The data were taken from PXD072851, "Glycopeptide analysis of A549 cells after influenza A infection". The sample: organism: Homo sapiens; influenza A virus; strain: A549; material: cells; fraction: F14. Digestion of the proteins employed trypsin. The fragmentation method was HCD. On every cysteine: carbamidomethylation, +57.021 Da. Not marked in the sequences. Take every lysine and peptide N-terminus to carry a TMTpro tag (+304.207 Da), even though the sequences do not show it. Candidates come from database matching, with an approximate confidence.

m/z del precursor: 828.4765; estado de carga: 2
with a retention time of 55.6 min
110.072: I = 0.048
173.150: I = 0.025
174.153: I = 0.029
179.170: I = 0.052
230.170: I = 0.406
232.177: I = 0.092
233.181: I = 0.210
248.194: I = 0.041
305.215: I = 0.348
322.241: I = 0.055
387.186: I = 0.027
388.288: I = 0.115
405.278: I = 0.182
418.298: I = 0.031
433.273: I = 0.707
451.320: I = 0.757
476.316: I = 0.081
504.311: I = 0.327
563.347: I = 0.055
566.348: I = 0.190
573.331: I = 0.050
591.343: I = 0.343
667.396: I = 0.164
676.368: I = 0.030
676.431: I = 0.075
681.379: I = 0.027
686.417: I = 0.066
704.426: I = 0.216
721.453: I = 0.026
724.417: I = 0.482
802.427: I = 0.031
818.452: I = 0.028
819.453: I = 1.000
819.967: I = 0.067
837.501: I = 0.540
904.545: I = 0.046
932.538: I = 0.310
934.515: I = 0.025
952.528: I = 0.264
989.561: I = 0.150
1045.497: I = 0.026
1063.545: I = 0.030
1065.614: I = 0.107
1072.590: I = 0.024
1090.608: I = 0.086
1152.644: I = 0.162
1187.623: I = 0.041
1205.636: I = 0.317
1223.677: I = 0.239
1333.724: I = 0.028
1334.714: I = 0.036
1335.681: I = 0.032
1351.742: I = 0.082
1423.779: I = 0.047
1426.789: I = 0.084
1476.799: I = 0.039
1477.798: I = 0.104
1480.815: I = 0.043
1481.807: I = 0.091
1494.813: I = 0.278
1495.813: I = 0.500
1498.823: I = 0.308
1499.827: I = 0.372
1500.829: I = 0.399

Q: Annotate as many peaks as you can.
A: y1+ +K = 451.320; y2+ +D = 566.348; y3+ +T = 667.396; y4+ +G = 724.417; y5+ +L = 837.501; y6+ +D = 952.528; y7+ +L = 1065.614; y8+ +S = 1152.644; y9+ +A = 1223.677; b1+ +Q = 433.273; b2+ +A = 504.311; b3+ +S = 591.343; b4+ +L = 704.426; b5+ +D = 819.453; b6+ +L = 932.538; b7+ +G = 989.561; b8+ +T = 1090.608; b9+ +D = 1205.636; y6-H2O+ = 934.515; b3-H2O+ = 573.331; b4-H2O+ = 686.417; b5-NH3+ = 802.427; b8-H2O+ = 1072.590; b9-H2O+ = 1187.623; a1+ = 405.278; a2+ = 476.316; a3+ = 563.347; a4+ = 676.431; a6+ = 904.545; precursor-NH3++ = 819.967; int(ASLD) = 387.186; intact tag = 305.215

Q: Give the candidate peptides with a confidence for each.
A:
* QASLDLGTDK 0.99

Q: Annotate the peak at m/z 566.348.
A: m/z 566.348 represents y2+, namely the last 2 residues (DK), charge 1+.

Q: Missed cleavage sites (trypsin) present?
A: None present.

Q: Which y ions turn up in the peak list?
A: y1, y2, y3, y4, y5, y6, y7, y8 and y9.

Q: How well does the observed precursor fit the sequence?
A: A theoretical m/z of 828.4766 puts the error at -0.1 ppm.